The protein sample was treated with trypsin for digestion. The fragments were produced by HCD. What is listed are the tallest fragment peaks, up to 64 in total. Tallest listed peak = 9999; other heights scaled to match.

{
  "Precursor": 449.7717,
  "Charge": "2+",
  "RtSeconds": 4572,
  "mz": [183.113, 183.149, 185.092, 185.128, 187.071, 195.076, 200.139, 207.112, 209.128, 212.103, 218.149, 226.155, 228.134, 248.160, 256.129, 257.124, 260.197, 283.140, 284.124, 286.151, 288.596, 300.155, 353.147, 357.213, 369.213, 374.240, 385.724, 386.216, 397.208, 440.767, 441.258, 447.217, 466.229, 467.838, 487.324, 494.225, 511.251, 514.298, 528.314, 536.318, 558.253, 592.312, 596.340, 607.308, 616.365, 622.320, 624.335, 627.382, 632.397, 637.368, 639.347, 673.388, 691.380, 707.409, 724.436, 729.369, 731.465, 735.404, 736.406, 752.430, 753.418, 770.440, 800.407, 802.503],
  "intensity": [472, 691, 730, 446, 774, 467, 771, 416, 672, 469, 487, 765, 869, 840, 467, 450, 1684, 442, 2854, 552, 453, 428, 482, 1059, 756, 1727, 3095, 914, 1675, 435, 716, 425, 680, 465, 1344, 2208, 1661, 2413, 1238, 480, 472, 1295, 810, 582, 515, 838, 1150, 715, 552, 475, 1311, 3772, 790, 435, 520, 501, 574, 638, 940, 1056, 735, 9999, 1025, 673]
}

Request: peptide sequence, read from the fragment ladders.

The precursor ion (m/z 449.7717, charge 2+) has a neutral mass of 897.529 Da.

y series, read from the C-terminus, starting from water plus a proton (19.018):
y2 260.197: +241.179 = a gap (could be K + L/I, in either order)
y3 374.240: +114.043 = N
y4 487.324: +113.084 = L/I
y5 616.365: +129.041 = E
y6 673.388: +57.023 = G
y7 770.440: +97.052 = P
From: last y ion; to: whole peptide (MH+); difference: 128.10 = K

b ladder, starting at 1.007 for a proton, read from the N-terminus:
b2 226.155: +225.148 = a gap (could be K + P, in either order)
b(n) 639.347: +413.192 = a gap that this step does not resolve
b(n) 752.430: +113.083 = L/I
Whole peptide (MH+, less water) minus the last b ion: 128.10 = K

The match is KPGELNLK (calculated mass 897.528 Da). The mass differences alone cannot distinguish L from I.

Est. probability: 99%
Peaks accounted for:
- y7, 770.440
- y6, 673.388
- y7 2+, 385.724
- int(PGE), 284.124
- y3, 374.240
- y2, 260.197
- int(PGEL), 397.208
- int(PGELN), 511.251
- y4, 487.324
- b6, 639.347
- int(PGELNL), 624.335
- y3-NH3, 357.213
- b7, 752.430
- int(LN), 228.134
- b6-NH3, 622.320
- int(GE), 187.071
- int(LN-CO), 200.139
- b2, 226.155
- y7-NH3, 753.418
- p-NH3 2+, 441.258
- b2-NH3, 209.128
- b7-NH3, 735.404
- a7, 724.436
- y5, 616.365
- p-H2O 2+, 440.767
- int(GEL), 300.155